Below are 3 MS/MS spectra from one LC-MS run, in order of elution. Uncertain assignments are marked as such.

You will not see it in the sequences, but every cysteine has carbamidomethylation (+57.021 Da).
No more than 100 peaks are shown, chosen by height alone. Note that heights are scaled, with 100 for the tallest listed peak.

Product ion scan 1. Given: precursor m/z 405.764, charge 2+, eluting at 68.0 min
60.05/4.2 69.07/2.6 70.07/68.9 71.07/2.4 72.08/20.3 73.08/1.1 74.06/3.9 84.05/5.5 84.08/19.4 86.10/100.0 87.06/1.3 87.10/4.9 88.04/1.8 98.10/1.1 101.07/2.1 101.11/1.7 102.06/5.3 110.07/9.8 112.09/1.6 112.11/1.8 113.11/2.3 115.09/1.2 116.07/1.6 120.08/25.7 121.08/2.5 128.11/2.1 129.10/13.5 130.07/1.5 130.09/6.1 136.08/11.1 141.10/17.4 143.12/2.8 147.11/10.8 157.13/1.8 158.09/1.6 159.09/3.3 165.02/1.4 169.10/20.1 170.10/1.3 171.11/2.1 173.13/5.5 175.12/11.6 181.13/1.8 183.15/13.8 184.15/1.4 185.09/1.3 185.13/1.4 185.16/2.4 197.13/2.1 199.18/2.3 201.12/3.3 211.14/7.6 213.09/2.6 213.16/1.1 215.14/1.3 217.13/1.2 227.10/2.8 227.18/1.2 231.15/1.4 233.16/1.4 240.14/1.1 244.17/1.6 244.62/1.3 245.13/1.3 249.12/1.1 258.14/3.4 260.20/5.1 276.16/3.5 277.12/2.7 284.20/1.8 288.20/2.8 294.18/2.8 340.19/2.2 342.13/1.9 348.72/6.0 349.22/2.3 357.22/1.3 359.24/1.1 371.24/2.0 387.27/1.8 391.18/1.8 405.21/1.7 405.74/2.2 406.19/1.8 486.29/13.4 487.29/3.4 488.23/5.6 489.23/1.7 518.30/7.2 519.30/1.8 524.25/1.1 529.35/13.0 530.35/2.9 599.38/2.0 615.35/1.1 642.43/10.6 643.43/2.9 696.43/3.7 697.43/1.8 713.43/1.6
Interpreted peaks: y1 +K = 147.11, y2 +L = 260.20, y4 +PE = 486.29, y5 +L = 599.38, y6 +P = 696.43, y6++ = 348.72, b2 +IP = 211.14, y1-H2O = 129.10, y1-NH3 = 130.09, a2 = 183.15, internal PE = 227.10, internal LPE = 340.19, Imm-P = 70.07, Imm-E-H2O = 84.05, Imm-K-NH3 = 84.08, Imm-L/I = 86.10, Imm-K = 101.11, Imm-E = 102.06, Imm-P isotope = 71.07, Imm-L/I isotope = 87.10, a2 isotope = 184.15, y6++ isotope = 349.22, y4 isotope = 487.29, y6 isotope = 697.43
Match: IPLPELK isolated at M+1
Reliability: 0.25
Next best: [Delta:H(2)C(2)]-AAIGLLAR, 0.15; APLQLLR, 0.05
More than one sequence is compatible with the scan.

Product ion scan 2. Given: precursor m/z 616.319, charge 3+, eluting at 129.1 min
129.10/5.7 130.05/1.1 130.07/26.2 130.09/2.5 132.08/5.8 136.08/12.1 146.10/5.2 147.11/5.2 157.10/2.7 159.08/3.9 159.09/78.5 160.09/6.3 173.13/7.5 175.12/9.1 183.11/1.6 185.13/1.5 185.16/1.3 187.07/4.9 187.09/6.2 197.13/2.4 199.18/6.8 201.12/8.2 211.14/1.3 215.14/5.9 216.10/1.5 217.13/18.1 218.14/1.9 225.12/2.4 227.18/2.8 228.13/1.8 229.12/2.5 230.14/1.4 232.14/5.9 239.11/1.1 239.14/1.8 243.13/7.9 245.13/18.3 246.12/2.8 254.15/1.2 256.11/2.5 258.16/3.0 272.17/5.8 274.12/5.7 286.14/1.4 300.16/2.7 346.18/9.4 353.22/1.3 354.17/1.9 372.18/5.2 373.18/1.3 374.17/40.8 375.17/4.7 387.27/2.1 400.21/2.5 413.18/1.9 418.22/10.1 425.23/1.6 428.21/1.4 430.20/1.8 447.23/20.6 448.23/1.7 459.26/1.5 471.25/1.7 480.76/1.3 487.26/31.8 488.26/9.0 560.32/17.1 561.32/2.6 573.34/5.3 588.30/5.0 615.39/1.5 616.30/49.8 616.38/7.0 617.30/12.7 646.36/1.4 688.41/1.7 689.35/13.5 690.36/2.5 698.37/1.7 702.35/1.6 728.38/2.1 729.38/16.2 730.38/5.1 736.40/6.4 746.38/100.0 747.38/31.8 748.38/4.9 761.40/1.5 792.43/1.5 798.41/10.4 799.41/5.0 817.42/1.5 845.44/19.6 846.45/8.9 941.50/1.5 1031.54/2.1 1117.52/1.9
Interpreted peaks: y1 +R = 175.12, y2 +G = 232.14, y3 +N = 346.18, y4 +T = 447.23, y5 +L = 560.32, y7 +GE = 746.38, y8 +V = 845.44, b2 +[Delta:H(2)C(2)]-AF = 245.13, b3 +E = 374.17, b4 +L = 487.26, b6 +EL = 729.38, y4-NH3 = 430.20, y7-H2O = 728.38, b7-H2O = 798.41, a2 = 217.13, a4 = 459.26, internal VG-CO = 129.10, internal VG = 157.10, internal GE-CO = 159.08, internal LS-CO = 173.13, internal LS-H2O = 183.11, internal GE = 187.07, internal LT-H2O = 197.13, internal LS = 201.12, internal LT = 215.14, internal TN = 216.10, internal EL-H2O = 225.12, internal EL = 243.13, internal SW-CO = 246.12, internal SW-H2O = 256.11, internal SW = 274.12, internal VGE = 286.14, internal GEL = 300.16, internal ELE-H2O = 354.17, internal ELE = 372.18, Imm-W = 159.09, Imm-W isotope = 160.09, a2 isotope = 218.14, internal ELE isotope = 373.18, y4 isotope = 448.23, b4 isotope = 488.26, y5 isotope = 561.32, b6 isotope = 730.38, y7 isotope = 747.38, y7 2nd isotope = 748.38, b7-H2O isotope = 799.41, y8 isotope = 846.45
Match: [Delta:H(2)C(2)]-AFELELSWVGELTNGR
Reliability: 0.90

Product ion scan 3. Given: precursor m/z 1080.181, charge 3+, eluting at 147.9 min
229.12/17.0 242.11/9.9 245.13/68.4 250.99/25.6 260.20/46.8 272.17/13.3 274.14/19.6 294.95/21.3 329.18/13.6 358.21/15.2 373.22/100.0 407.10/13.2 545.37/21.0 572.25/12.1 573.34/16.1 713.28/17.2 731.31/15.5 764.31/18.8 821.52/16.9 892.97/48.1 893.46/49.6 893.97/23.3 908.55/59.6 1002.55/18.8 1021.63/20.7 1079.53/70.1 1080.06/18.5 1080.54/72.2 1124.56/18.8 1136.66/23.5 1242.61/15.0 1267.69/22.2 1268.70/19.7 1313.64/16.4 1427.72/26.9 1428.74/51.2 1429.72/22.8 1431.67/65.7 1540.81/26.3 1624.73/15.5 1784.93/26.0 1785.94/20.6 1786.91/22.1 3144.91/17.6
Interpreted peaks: y2 +LK = 260.20, y5 +TAL = 545.37, y7 +YI = 821.52, y8 +S = 908.55, y9 +L = 1021.63, y10 +D = 1136.66, y11 +M = 1267.69, y12 +C = 1427.72, y13 +L = 1540.81, y15 +PF = 1784.93, y15++ = 892.97, b2 +EV = 229.12, b6 = 731.31, b6-H2O = 713.28, internal GSP = 242.11, internal PFL = 358.21, internal CMD = 407.10, internal PFLCMD = 764.31, y15++ isotope = 893.46, y15++ 2nd isotope = 893.97, y11 isotope = 1268.70, y12 isotope = 1428.74, y15 isotope = 1785.94
Match: EVCDNLENFTSGSPFLCMDLSYITALLK isolated at M+1
Reliability: 0.70
Next best: EVCDNLEN[Deamidated]FTSGSPFLCMDLSYITALLK, 0.15
A deamidated peptide is hard to tell from a heavier isotope of the unmodified one.

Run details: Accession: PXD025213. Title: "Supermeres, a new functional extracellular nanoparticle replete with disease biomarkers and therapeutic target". The sample was obtained from Homo sapiens. Proteins were proteolysed with trypsin. Acquired on Q Exactive Plus with HCD.